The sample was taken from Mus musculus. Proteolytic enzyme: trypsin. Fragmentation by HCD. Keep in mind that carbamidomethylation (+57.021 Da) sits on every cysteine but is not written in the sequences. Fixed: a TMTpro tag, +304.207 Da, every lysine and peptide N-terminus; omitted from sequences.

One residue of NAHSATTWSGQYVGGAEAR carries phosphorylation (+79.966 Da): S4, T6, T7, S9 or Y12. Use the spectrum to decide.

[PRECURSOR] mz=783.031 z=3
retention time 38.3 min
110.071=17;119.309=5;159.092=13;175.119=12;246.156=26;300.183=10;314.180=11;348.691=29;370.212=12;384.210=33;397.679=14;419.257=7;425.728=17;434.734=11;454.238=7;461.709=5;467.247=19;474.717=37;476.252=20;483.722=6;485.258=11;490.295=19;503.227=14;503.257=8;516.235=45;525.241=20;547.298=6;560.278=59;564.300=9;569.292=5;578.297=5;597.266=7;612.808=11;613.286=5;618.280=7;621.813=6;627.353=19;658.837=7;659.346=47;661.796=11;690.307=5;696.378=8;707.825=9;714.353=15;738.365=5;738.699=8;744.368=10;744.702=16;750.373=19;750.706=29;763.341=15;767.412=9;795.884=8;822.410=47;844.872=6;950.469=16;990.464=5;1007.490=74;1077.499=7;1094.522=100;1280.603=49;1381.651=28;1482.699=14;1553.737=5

S4 accounts for b4^2+ at 397.679, y14 at 1482.699 and y15 at 1553.737, which T6 cannot do. b4^2+ at 397.679, y13 at 1381.651 and y14 at 1482.699: consistent with S4, not with T7. Looking at y11 at 1094.522, y12 at 1280.603 and y13 at 1381.651, the match is with S4, not with S9. The peptide is NAHS[Phospho]ATTWSGQYVGGAEAR; the site is S4.

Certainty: 0.99
Peak identities: immonium H at 110.07, immonium W at 159.09, y1 at 175.12, y2 at 246.16, b3^2+ at 314.18, b4-98^2+ at 348.69, b5-98^2+ at 384.21, b4^2+ at 397.68, b1 at 419.26, b6-98^2+ at 434.73, b6-18^2+ at 474.72, b6^2+ at 483.72, b7-98^2+ at 485.26, b2 at 490.30, y5 at 503.26, b7-18^2+ at 525.24, y6 at 560.28, b8-98^2+ at 578.30, b8-18^2+ at 618.28, b9-98^2+ at 621.81, b3 at 627.35, y7 at 659.35, b9-18^2+ at 661.80, b10-18^2+ at 690.31, b4-98 at 696.38, b11-98^2+ at 714.35, prec-98^3+ at 750.37, prec-98^3+ M+1 at 750.71, b11^2+ at 763.34, b5-98 at 767.41, b12-98^2+ at 795.88, y8 at 822.41, b12^2+ at 844.87, y9 at 950.47, y10-17 at 990.46, y10 at 1007.49, y11-17 at 1077.50, y11 at 1094.52, y12 at 1280.60, y13 at 1381.65, y14 at 1482.70, y15 at 1553.74